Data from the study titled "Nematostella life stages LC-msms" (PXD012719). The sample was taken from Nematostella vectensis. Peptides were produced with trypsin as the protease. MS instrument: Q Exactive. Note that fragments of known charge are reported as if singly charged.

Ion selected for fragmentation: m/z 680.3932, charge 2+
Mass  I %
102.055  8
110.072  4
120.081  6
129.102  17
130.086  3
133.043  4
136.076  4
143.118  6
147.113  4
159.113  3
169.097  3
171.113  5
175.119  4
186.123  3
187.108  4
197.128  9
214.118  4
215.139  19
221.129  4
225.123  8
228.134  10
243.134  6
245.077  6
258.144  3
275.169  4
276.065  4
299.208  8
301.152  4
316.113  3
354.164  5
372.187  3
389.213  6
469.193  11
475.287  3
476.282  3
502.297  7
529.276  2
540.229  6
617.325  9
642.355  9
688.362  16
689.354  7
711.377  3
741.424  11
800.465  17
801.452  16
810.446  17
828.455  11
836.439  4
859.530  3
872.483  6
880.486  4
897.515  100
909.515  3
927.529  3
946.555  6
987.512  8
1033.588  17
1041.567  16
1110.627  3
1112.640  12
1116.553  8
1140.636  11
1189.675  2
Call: GLGVSSGLTIQSLK
How sure: 90%
PTMs: none | Calculated mass: 1358.7769 Da | Precursor error: -3.7 ppm | Source protein: Dihydropyrimidine dehydrogenase [NADP(+)] (NEMVEDRAFT_v1g190441, A7SJG5) | Position in protein: 259-272 | Species: Nematostella vectensis
Peak annotations:
147.113,y(1) +K
475.287,y(4) +QSL
859.530,y(8)
946.555,y(9) +S
1033.588,y(10) +S
1189.675,y(12) +GV
171.113,b(2) +GL
228.134,b(3) +G
129.102,y(1)-18
130.086,y(1)-17
143.118,a(2)